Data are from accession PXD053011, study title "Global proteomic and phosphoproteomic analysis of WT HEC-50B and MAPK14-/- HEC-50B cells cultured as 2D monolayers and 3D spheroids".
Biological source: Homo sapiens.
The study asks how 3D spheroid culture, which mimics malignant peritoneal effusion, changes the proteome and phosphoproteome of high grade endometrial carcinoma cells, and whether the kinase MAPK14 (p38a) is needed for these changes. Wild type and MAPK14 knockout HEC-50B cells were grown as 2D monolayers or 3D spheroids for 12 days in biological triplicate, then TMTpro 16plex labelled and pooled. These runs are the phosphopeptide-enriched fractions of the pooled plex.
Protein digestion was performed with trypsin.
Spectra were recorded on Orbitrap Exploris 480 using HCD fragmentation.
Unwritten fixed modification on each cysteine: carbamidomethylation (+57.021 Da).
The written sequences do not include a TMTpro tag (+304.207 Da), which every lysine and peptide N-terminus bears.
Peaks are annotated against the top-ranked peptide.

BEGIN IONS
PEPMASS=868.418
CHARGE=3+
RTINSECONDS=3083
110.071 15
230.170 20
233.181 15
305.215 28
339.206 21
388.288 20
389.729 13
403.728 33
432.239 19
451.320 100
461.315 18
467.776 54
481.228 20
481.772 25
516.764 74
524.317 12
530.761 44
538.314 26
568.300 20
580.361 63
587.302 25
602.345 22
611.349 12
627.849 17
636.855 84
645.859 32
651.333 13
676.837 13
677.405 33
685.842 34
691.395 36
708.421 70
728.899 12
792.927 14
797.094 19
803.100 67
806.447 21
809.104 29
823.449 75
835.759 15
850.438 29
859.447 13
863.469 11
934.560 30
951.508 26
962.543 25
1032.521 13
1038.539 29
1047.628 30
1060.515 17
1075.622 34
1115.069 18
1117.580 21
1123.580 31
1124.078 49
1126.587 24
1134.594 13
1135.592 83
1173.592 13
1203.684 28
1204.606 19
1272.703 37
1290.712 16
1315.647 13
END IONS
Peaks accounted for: 451.320 -> y1+ | 580.361 -> y2+ | 708.421 -> y3+ | 823.449 -> y4+ | 951.508 -> y5+ | 1038.539 -> y6+ | 1135.592 -> y7+ | 568.300 -> y7++ | 461.315 -> b1+ | 481.228 -> b5++ | 1060.515 -> b6+ | 530.761 -> b6++ | 1173.592 -> b7+ | 587.302 -> b7++ | 651.333 -> b8++ | 691.395 -> y3-NH3+ | 1117.580 -> y7-H2O+ | 1204.606 -> y8-H3PO4+ | 677.405 -> b3-H3PO4+ | 339.206 -> b3-H3PO4++ | 806.447 -> b4-H3PO4+ | 403.728 -> b4-H3PO4++ | 863.469 -> b5-H3PO4+ | 432.239 -> b5-H3PO4++ | 962.543 -> b6-H3PO4+ | 481.772 -> b6-H3PO4++ | 1075.622 -> b7-H3PO4+ | 538.314 -> b7-H3PO4++ | 1203.684 -> b8-H3PO4+ | 602.345 -> b8-H3PO4++ | 685.842 -> b9-H3PO4++ | 1032.521 -> a6+ | 835.759 -> parent-H3PO4+++ | 305.215 -> intact tag
Proposed peptide: RFS(+79.97)EGVLQS(+79.97)PSQDQEK - confident, 98%
Mods: phosphorylation on S3 and phosphorylation on S9; Chemical formula: C93[13C]14H175N25[15N]4O41P2; Theoretical neutral mass: 2602.2327 Da; Bond coverage: 12 of 15; Source protein: 182 kDa tankyrase-1-binding protein (TNKS1BP1, Q9C0C2); Taxon: Homo sapiens; Measured neutral mass: 2602.232 Da; Order not fixed by the main ion series: F2-G5